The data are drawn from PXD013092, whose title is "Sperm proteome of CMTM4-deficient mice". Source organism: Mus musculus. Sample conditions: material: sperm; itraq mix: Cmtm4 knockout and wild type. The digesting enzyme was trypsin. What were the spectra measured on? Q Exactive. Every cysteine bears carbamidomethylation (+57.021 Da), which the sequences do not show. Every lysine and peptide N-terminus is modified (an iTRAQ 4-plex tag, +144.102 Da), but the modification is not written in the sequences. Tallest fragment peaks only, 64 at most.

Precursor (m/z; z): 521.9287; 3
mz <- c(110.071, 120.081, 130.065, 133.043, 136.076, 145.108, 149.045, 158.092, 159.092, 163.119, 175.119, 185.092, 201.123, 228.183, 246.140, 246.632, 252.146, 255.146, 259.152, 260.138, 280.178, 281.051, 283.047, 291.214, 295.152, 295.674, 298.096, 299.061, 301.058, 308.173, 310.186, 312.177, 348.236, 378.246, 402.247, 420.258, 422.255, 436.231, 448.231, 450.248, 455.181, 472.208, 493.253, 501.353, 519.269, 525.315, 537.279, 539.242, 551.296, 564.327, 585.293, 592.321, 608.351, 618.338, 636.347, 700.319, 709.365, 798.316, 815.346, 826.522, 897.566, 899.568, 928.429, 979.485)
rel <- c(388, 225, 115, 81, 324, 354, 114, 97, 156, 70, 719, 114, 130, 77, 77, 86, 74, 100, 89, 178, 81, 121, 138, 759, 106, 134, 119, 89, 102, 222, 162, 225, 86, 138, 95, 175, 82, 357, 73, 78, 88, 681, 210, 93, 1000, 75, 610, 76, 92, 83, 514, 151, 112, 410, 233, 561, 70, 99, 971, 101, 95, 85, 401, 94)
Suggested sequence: YQTVIDDICHR
Probability correct: 99%
Runners-up: nothing close
PTMs: only the fixed ones | Chemical formula: C64[13C]3H106N19[15N]O21S | Precursor error: +0.6 ppm | Intensity explained: 65% | Source protein: Squalene synthase (Fdft1, P53798) | Protein positions: 139-149 | Taxon: Mus musculus | Observed mass: 1562.764 Da
Peaks accounted for: 110.071 = immonium H | 133.043 = immonium C(cam) | 136.076 = immonium Y | 145.108 = intact tag | 158.092 = y1-NH3 | 175.119 = y1 | 201.123 = int(TV) | 280.178 = a1 | 295.152 = y2-NH3 | 298.096 = int(CH) | 308.173 = b1 | 312.177 = y2 | 436.231 = b2 | 455.181 = y3-NH3 | 472.208 = y3 | 519.269 = b3-H2O | 537.279 = b3 | 585.293 = y4 | 608.351 = a4 | 618.338 = b4-H2O | 636.347 = b4 | 700.319 = y5 | 798.316 = y6-NH3 | 815.346 = y6 | 928.429 = y7 | 979.485 = b7